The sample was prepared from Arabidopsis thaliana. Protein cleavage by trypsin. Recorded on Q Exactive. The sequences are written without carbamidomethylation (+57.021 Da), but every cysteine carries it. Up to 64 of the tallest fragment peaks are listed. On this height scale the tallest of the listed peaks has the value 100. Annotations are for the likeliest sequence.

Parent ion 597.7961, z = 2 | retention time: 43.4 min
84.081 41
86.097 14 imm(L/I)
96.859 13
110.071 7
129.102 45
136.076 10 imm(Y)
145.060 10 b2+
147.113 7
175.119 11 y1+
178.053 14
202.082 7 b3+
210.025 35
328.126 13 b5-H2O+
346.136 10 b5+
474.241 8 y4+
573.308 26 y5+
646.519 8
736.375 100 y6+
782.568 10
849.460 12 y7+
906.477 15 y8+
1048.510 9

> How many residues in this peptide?
12 residues long.

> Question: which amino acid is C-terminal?
Arginine, i.e. R.

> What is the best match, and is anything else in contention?
SGGSGIYVNNAR
Certainty: 99%
Other candidates: none

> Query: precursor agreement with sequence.
Calculated m/z 597.7967 implies an error of -1.0 ppm.

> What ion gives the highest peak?
Ion y6+ is the peak at m/z 736.375: the last 6 residues (YVNNAR), charge 1+.

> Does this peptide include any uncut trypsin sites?
Zero.

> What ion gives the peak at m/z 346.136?
m/z 346.136 is labelled b5+, which refers to the first 5 residues (SGGSG), charge 1+.